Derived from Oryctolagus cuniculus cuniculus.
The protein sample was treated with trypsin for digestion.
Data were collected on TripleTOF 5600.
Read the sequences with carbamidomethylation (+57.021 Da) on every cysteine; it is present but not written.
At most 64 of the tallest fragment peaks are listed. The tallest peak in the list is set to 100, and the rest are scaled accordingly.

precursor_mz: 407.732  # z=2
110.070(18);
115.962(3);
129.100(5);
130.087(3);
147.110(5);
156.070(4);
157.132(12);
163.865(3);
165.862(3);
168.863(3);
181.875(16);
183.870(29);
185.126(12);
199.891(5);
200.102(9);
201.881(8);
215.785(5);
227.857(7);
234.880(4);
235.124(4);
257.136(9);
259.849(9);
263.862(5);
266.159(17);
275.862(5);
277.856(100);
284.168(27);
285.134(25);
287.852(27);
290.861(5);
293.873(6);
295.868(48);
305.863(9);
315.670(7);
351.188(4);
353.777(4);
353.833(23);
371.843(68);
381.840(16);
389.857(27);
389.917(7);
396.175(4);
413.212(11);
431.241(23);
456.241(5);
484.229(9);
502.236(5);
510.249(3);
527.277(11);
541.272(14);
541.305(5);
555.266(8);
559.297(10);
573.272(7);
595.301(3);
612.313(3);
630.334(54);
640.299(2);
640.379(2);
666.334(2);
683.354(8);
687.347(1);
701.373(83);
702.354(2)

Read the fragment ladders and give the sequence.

In neutral form, the 2+ precursor at m/z 407.732 has a mass of 813.449 Da.

The y-ion series, read from the C-terminus, with a start of 19.018 (water plus a proton):
y1 147.110: +128.092 = K
y2 284.168: +137.058 = H
y3 431.241: +147.073 = F
y4 559.297: +128.056 = Q
y5 630.334: +71.037 = A
y6 701.373: +71.039 = A
Taking the last y ion from MH+ leaves 113.08 = L/I

Result: IAAQFHK, 813.450 Da (calculated). The mass differences alone cannot distinguish L from I.

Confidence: 99%
What each peak is: 147.110 is y_1, 284.168 is y_2, 431.241 is y_3, 559.297 is y_4, 630.334 is y_5, 315.670 is y_5^2+, 701.373 is y_6, 351.188 is y_6^2+, 185.126 is b_2, 129.100 is y_1-H2O, 130.087 is y_1-NH3, 266.159 is y_2-H2O, 157.132 is a_2, 484.229 is int AQFH, 110.070 is immonium H